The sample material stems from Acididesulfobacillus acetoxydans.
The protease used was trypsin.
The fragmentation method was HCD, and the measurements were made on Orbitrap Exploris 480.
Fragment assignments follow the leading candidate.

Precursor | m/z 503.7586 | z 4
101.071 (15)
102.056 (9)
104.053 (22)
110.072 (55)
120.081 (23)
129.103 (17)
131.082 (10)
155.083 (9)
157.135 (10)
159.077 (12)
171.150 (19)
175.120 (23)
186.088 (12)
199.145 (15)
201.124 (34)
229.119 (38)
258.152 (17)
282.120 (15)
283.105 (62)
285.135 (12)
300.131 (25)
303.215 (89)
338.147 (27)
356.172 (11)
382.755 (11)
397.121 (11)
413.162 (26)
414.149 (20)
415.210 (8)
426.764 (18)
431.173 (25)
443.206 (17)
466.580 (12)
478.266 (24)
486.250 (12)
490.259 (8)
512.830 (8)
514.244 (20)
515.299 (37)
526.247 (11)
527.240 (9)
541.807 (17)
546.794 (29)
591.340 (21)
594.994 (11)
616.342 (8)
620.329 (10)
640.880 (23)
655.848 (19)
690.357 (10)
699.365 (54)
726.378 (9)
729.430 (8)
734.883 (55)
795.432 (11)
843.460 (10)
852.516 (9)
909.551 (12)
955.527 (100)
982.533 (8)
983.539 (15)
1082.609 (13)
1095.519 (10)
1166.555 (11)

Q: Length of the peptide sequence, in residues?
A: The peptide is 18 residues long.

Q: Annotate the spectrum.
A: 955.527 -> y8, 303.215 -> y2, 283.105 -> b3-NH3, 734.883 -> y13++, 110.072 -> H immonium, 699.365 -> y12++, 515.299 -> y4, 546.794 -> y9++, 413.162 -> b4-H2O, 431.173 -> b4, 300.131 -> b3, 478.266 -> y8++, 175.120 -> y1, 120.081 -> F immonium, 104.053 -> M immonium, 414.149 -> b4-NH3, 655.848 -> y11++, 258.152 -> y4++, 443.206 -> SAFH internal, 101.071 -> a1, 282.120 -> b3-H2O, 186.088 -> b2, 285.135 -> FH internal, 159.077 -> AS internal, 466.580 -> y12+++, 356.172 -> AFH internal, 526.247 -> b5-H2O, 131.082 -> AS-CO internal, 620.329 -> y10++, 690.357 -> y12-H2O++, 102.056 -> E immonium, 729.430 -> y6, 490.259 -> y13+++, 616.342 -> y5

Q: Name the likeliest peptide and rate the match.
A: QGNMLASAFHPELTPDKR (confidence 99%)

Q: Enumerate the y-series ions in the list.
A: y1, y2, y4, y5, y6, y8, y9, y10, y11, y12 and y13.